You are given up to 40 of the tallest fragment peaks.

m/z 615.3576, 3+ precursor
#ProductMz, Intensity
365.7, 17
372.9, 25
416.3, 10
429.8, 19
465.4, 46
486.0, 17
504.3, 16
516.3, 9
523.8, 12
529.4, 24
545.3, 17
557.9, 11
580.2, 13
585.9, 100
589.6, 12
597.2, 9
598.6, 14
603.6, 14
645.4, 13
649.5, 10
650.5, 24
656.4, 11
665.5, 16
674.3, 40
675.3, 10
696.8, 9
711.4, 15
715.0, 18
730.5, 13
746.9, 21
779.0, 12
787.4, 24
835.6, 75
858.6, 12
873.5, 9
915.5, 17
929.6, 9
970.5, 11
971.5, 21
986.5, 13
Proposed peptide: (tmtpro)-QALLQAQLEEQLR
Confidence in the match: firm, 99%
Other candidates: none found
Calculated monoisotopic mass: 1843.0488 Da | Precursor mass error: +1.2 ppm | Intensity explained: 64% | Precursor neutral mass: 1843.051 Da | Order not shown by the fragments: Q1-A2
Fragment annotation: 416.3 is y3, 545.3 is y4, 674.3 is y5, 787.4 is y6, 915.5 is y7, 986.5 is y8, 557.9 is y9^2, 504.3 is b2, 730.5 is b4, 858.6 is b5, 929.6 is b6, 465.4 is b6^2, 529.4 is b7^2, 585.9 is b8^2, 650.5 is b9^2, 715.0 is b10^2, 779.0 is b11^2, 835.6 is b12^2, 656.4 is y5-18, 675.3 is y5 13C

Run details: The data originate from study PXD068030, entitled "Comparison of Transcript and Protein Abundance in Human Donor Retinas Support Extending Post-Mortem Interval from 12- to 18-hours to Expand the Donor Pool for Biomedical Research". The sample under study is from Homo sapiens. Recorded for this sample: material: retina (macular punch inferior to fovea); mixed in multiplex: post-mortem interval 12 h and 18 h, 7 donors; fraction: high pH fraction 23% acetonitrile. The proteins were cleaved with trypsin. MS/MS on Orbitrap Eclipse, fragmentation by CID. The fragment scans are low resolution (about ±0.5 m/z).